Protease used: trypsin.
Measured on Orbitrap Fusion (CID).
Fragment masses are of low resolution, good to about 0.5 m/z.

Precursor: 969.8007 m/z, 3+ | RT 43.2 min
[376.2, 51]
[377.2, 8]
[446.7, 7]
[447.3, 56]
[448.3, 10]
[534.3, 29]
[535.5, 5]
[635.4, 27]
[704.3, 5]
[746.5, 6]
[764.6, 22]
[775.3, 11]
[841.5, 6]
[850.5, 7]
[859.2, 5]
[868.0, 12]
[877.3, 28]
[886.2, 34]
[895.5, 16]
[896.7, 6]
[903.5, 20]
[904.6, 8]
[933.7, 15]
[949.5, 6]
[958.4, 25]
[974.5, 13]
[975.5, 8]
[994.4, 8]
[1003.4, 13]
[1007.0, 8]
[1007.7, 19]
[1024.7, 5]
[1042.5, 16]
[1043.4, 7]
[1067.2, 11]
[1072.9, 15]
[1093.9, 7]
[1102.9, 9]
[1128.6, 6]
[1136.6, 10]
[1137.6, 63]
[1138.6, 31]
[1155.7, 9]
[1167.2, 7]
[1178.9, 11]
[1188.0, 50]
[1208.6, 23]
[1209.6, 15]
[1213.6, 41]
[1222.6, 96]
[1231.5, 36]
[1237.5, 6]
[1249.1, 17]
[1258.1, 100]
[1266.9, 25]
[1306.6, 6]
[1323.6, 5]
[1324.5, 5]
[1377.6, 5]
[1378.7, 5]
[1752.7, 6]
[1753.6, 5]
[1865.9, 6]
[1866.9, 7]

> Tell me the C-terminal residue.
Residue: lysine (K).

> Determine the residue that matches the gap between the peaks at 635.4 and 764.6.
They sit 129.2 apart, and that matches glutamate (E) (residue mass 129.0).

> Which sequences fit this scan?
AVEFQEAQAYADDNSLLFMETSAK(tmt) (confident)

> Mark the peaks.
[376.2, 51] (y1)
[377.2, 8] (y1 isotope)
[446.7, 7] (n/a)
[447.3, 56] (y2)
[448.3, 10] (y2 isotope)
[534.3, 29] (y3)
[535.5, 5] (y3 isotope)
[635.4, 27] (y4)
[704.3, 5] (b6)
[746.5, 6] (y5-H2O)
[764.6, 22] (y5)
[775.3, 11] (b7)
[841.5, 6] (y13-H2O++)
[850.5, 7] (y13++)
[859.2, 5] (n/a)
[868.0, 12] (b16-H2O++)
[877.3, 28] (b16++ or y14-H2O++)
[886.2, 34] (y14++)
[895.5, 16] (y6)
[896.7, 6] (y6 isotope)
[903.5, 20] (b8)
[904.6, 8] (b8 isotope)
[933.7, 15] (b17++)
[949.5, 6] (n/a)
[958.4, 25] (n/a)
[974.5, 13] (b9)
[975.5, 8] (b9 isotope)
[994.4, 8] (n/a)
[1003.4, 13] (y16++)
[1007.0, 8] (b18++)
[1007.7, 19] (n/a)
[1024.7, 5] (y7-H2O)
[1042.5, 16] (y7)
[1043.4, 7] (y7 isotope)
[1067.2, 11] (y17++)
[1072.9, 15] (b19++)
[1093.9, 7] (n/a)
[1102.9, 9] (y18++)
[1128.6, 6] (n/a)
[1136.6, 10] (n/a)
[1137.6, 63] (b10)
[1138.6, 31] (b10 isotope)
[1155.7, 9] (y8)
[1167.2, 7] (y19++)
[1178.9, 11] (n/a)
[1188.0, 50] (b21++)
[1208.6, 23] (b11)
[1209.6, 15] (b11 isotope)
[1213.6, 41] (n/a)
[1222.6, 96] (n/a)
[1231.5, 36] (y20++ or b22++)
[1237.5, 6] (n/a)
[1249.1, 17] (n/a)
[1258.1, 100] (n/a)
[1266.9, 25] (b23++)
[1306.6, 6] (b12-NH3)
[1323.6, 5] (b12)
[1324.5, 5] (n/a)
[1377.6, 5] (n/a)
[1378.7, 5] (n/a)
[1752.7, 6] (b16)
[1753.6, 5] (b16 isotope)
[1865.9, 6] (b17)
[1866.9, 7] (b17 isotope)

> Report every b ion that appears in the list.
b6, b7, b8, b9, b10, b11, b12, b16, b17, b18, b19, b21 and b23.

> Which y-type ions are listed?
y1, y2, y3, y4, y5, y6, y7, y8, y13, y14, y16, y17, y18 and y19.